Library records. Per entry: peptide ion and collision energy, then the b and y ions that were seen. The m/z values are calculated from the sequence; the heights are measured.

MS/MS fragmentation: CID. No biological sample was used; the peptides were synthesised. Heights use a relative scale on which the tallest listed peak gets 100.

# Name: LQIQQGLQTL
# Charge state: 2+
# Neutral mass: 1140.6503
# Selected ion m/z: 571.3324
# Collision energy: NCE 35
  233.150/32.5 y2
  242.150/40.6 b2
  355.234/59.5 b3
  361.208/48.8 y3
  474.292/9.7 y4
  483.293/58.0 b4
  531.314/47.4 y5
  611.351/57.0 b5
  659.372/69.8 y6
  668.373/12.1 b6
  781.457/89.9 b7
  787.431/100.0 y7
  900.515/1.4 y8
  909.515/62.9 b8
  1010.563/14.5 b9
  1028.573/1.0 y9

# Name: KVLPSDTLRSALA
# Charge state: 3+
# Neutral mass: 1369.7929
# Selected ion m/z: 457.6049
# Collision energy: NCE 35
  171.131/0.1 b3 2+
  203.139/6.2 y2
  219.657/0.1 b4 2+
  228.171/0.2 b2
  259.158/0.1 y5 2+
  263.173/0.2 b5 2+
  274.176/0.2 y3
  315.700/0.6 y6 2+
  320.687/0.4 b6 2+
  341.255/1.6 b3
  361.208/2.5 y4
  366.224/1.8 y7 2+
  371.211/3.8 b7 2+
  423.738/0.8 y8 2+
  438.307/0.5 b4
  467.254/0.1 y9 2+
  505.803/11.5 b9 2+
  515.780/1.2 y10 2+
  517.309/5.3 y5
  525.340/0.7 b5
  549.319/2.2 b10 2+
  572.322/0.4 y11 2+
  584.838/40.9 b11 2+
  621.856/1.8 y12 2+
  630.393/2.1 y6
  640.366/2.8 b6
  641.380/100.0 b12 2+
  731.441/0.6 y7
  741.414/1.2 b7
  846.468/0.1 y8
  1030.553/0.1 y10

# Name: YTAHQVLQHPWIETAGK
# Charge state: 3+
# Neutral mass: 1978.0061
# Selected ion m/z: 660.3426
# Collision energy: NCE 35
  204.134/1.8 y2
  237.111/2.8 b4 2+
  253.134/0.1 y5 2+
  265.118/3.1 b2
  275.171/2.4 y3
  301.140/0.6 b5 2+
  350.674/0.2 b6 2+
  376.219/12.3 y4
  402.716/0.2 y7 2+
  407.216/2.4 b7 2+
  451.243/94.7 y8 2+
  471.246/1.9 b8 2+
  473.214/10.5 b4
  505.262/6.1 y5
  519.772/14.1 y9 2+
  539.775/27.2 b9 2+
  583.801/4.6 y10 2+
  588.301/6.1 b10 2+
  601.273/12.8 b5
  618.346/34.3 y6
  640.343/28.1 y11 2+
  681.341/4.5 b11 2+
  689.878/29.8 y12 2+
  700.341/12.9 b6
  737.883/4.6 b12 2+
  753.907/47.6 y13 2+
  802.404/24.6 b13 2+
  804.425/17.7 y7
  813.425/11.5 b7
  822.436/50.2 y14 2+
  852.928/4.0 b14 2+
  857.955/54.3 y15 2+
  888.447/10.6 b15 2+
  901.478/100.0 y8
  908.479/11.6 y16 2+
  916.958/25.6 b16 2+
  941.484/37.0 b8
  1038.537/8.9 y9
  1078.543/31.5 b9
  1166.595/1.1 y10
  1279.679/2.1 y11
  1361.675/0.6 b11
  1378.748/0.9 y12
  1474.759/0.4 b12
  1506.806/0.2 y13
  1603.802/0.2 b13